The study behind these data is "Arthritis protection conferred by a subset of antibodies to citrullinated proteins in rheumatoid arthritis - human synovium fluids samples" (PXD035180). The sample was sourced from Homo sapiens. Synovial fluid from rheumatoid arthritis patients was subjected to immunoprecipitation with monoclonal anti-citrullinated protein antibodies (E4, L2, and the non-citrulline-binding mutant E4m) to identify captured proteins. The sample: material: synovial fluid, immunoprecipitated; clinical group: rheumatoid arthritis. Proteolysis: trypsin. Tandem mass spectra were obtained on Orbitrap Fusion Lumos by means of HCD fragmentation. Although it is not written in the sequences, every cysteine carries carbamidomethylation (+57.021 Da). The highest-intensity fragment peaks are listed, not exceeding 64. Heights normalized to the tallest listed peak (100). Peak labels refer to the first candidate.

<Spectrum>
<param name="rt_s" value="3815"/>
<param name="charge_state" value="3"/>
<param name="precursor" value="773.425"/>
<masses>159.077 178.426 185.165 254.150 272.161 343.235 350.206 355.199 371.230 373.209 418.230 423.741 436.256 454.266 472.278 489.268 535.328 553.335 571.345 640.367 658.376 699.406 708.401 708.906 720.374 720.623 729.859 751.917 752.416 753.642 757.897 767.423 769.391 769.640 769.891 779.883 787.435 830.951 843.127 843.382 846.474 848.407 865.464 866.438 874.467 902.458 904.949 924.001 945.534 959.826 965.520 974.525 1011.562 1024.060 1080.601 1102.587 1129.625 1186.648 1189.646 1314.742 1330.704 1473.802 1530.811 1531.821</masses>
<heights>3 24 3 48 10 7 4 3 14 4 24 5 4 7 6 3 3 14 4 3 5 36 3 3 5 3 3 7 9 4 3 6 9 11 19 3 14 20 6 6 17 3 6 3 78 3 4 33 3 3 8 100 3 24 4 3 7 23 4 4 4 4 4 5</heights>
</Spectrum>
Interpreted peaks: y4 at 418.230, y5 +A at 489.268, y7 +PL at 699.406, y7++ at 350.206, y8 +F at 846.474, y8++ at 423.741, y9 +V at 945.534, y11 +PS at 1129.625, y12 +G at 1186.648, y13 +K at 1314.742, y14++ +T at 708.401, y15++ +S at 751.917, y16++ +A at 787.435, y17++ +S at 830.951, y18++ +S at 874.467, y19++ +V at 924.001, y20++ +T at 974.525, y21++ +V at 1024.060, y22++ +L at 1080.601, b2 +GT at 159.077, b3 +L at 272.161, b4 +V at 371.230, b5 +T at 472.278, b6 +V at 571.345, b7 +S at 658.376, b13 at 1189.646, y18-H2O++ at 865.464, y20-H2O++ at 965.520, b3-H2O at 254.150, b5-H2O at 454.266, b6-H2O at 553.335, b7-H2O at 640.367, a4 at 343.235, p-H2O+++ at 767.423, y14++ iso1 at 708.906, y15++ iso1 at 752.416
Putative IDs:
- GTLVTVSSASTKGPSVFPLAPSSK (confidence 0.99)
Formula: C103H172N26O34; Calculated monoisotopic mass: 2317.2529 Da; Matched intensity: 79%; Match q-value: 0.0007; Organism: Homo sapiens; Measured neutral mass: 2317.253 Da; Residues the ladder does not order: G1-T2, P14-S15, P18-L19, P21-K24